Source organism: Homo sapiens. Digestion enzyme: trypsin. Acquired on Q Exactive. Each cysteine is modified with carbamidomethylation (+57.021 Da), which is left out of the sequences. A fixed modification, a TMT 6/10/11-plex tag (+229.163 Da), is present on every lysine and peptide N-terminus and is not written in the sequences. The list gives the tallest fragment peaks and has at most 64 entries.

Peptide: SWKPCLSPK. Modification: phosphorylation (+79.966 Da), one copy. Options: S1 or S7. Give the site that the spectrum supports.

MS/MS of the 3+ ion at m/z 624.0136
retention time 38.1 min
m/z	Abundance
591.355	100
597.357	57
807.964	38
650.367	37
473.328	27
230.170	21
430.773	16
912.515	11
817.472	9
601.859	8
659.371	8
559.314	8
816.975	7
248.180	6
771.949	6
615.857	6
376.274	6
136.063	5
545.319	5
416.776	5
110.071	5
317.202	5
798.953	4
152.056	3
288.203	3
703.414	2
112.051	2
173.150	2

S7, not S1, is consistent with b3++ at 430.773, b5++ at 559.314 and b6++ at 615.857. The site of modification is S7; the peptide is SWKPCLS(ph)PK.

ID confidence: 0.99
Matched peaks:
230.170,cleaved tag
317.202,b1+
376.274,y1+
430.773,b3++
473.328,y2+
559.314,b5++
591.355,precursor-H3PO4+++
615.857,b6++
650.367,b7-H3PO4++
912.515,y6-H3PO4+